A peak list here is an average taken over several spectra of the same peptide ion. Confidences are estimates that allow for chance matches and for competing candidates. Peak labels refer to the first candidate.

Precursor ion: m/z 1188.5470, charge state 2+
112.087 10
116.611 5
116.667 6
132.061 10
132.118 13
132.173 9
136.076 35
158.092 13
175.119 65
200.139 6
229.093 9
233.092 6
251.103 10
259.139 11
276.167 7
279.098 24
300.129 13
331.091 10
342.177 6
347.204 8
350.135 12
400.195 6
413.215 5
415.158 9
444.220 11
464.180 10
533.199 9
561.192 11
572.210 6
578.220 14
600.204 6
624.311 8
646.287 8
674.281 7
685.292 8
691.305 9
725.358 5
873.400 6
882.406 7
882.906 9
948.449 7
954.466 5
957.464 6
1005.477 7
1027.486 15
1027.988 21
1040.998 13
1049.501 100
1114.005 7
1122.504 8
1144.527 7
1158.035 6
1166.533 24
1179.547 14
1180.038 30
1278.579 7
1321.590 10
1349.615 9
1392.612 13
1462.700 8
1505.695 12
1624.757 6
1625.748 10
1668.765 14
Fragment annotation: 112.09 [Imm-R-NH3]; 136.08 [Imm-Y]; 158.09 [y1-NH3]; 175.12 [y1]; 259.14 [y2-NH3]; 276.17 [y2]; 300.13 [internal ANN]; 342.18 [internal NNI]; 347.20 [y3]; 413.22 [internal ANNI]; 444.22 [y4-NH3]; 572.21 [a5]; 600.20 [b5]; 624.31 [y5]; 725.36 [y6]; 954.47 [y8]; 1179.55 [parent-H2O++]; 1180.04 [parent-NH3++]
Best candidate: YDANNIYLAAQYTQTYNATR plus a sodium ion in place of a proton (+21.982 Da), site not determined
Probability correct: 90%
From protein: Outer membrane porin C (ompC, P06996); Protein positions: 248-267; Protein's organism: Escherichia coli

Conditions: Sample origin: Escherichia coli. MS2 fragmentation method: HCD.